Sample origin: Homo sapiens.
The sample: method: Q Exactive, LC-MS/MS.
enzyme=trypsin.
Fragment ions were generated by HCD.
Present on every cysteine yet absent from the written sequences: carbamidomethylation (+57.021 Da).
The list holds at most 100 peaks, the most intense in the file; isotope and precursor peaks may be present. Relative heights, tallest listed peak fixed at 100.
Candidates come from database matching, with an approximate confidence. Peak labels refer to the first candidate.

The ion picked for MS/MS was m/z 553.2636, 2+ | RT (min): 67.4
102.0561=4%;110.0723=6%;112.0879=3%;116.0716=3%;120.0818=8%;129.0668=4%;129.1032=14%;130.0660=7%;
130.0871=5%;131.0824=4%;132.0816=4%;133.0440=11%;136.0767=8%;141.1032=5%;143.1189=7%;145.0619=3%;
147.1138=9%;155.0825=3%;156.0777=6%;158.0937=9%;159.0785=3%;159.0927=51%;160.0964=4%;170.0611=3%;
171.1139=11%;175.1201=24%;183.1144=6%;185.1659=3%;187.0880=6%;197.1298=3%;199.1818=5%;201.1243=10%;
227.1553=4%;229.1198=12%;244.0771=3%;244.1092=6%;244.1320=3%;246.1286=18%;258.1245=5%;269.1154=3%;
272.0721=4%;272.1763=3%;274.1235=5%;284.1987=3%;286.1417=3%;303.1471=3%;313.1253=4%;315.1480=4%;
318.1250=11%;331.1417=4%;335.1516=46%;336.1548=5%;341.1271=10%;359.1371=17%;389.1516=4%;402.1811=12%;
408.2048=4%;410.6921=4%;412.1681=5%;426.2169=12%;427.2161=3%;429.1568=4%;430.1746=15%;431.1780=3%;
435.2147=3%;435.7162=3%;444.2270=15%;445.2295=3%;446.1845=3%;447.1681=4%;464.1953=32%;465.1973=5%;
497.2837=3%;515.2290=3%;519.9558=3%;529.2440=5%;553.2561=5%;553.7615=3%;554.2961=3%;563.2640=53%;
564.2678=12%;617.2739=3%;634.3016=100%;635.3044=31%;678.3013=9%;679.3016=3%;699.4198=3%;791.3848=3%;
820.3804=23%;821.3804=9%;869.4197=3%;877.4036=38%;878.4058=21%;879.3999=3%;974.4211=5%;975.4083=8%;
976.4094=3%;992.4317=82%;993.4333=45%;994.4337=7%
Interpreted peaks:
- y5, 634.3016
- y8, 992.4317
- y4, 563.2640
- W immonium, 159.0927
- y2, 335.1516
- y8 isotope, 993.4333
- y7, 877.4036
- y3, 464.1953
- y5 isotope, 635.3044
- y1, 175.1201
- y6, 820.3804
- y7 isotope, 878.4058
- int. N(deam)GW, 359.1371
- int. N(deam)GWA, 430.1746
- y6-NH3^2, 402.1811
- b2, 229.1198
- y4 isotope, 564.2678
- int. AV, 171.1139
- y2-NH3, 318.1250
- C(cam) immonium, 133.0440
- a2, 201.1243
- y1-NH3, 158.0937
- y6 isotope, 821.3804
- y8-NH3, 975.4083
- int. AV-CO, 143.1189
- y8 2nd isotope, 994.4337
- int. GW, 244.1092
- y3 isotope, 465.1973
- y2 isotope, 336.1548
- int. WA, 258.1245
- y8-H2O, 974.4211
- W immonium isotope, 160.0964
- E immonium, 102.0561
- int. VEC, 389.1516
- y6^2, 410.6921
- int. GWA, 315.1480
- y3-NH3, 447.1681
- y8-NH3 isotope, 976.4094
- b3, 286.1417
- y5-NH3, 617.2739
- b3-NH3, 269.1154
- int. N(deam)GWA isotope, 431.1780
- y3-H2O, 446.1845
- R-NH3 immonium, 112.0879
Proposed sequence: IN(deam)GWAVECR (prob. 0.99)
Modifications: deamidation on N2
Elemental formula: C47H72N14O15S
Explained intensity: 73%
Bond coverage: 8 of 8
Measured neutral mass: 1104.513 Da
Order not shown by the fragments: none